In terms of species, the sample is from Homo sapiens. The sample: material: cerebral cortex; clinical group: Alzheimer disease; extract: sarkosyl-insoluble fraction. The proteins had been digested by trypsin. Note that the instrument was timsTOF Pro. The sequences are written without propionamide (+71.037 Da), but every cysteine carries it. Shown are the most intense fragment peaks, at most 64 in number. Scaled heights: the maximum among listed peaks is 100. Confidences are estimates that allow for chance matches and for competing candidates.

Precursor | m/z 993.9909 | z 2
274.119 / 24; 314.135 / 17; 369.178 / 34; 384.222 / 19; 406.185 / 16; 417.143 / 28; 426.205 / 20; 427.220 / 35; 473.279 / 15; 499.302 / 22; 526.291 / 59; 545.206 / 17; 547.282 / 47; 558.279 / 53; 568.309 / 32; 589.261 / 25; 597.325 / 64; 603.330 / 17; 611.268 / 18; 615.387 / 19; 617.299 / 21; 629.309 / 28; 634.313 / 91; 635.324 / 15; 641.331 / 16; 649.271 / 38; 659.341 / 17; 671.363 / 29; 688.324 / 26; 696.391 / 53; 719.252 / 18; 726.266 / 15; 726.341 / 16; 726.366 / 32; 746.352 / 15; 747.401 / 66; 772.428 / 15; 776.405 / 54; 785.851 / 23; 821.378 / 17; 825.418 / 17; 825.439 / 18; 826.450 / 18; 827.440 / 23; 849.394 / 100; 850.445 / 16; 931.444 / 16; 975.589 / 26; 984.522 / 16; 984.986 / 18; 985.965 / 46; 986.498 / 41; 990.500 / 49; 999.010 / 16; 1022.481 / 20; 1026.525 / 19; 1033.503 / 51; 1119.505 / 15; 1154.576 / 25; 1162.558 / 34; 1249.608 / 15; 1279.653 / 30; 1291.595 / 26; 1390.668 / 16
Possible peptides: {"VPTDLAVEEALSLQDGCR": "high"}
Chemical formula: C83H139N23O31S | Calculated mass: 1985.9728 Da | Intensity explained: 30% | Organism: Homo sapiens | Observed mass: 1985.967 Da | Stretches of unproven order: V1-L5, A10-L11, S12-L13, Q14-D15, G16-R18
Fragment assignments: y(3) (406.185) | y(5) (649.271) | y(7) (849.394) | y(9) (1033.503) | y(10) (1162.558) | y(11) (1291.595) | y(12) (1390.668) | b(5) (526.291) | b(6) (597.325) | b(7) (696.391) | b(8) (825.439) | precursor-H2O++ (984.986) | internal PTD (314.135) | internal PTDL (427.220) | b(8) 13C (826.450)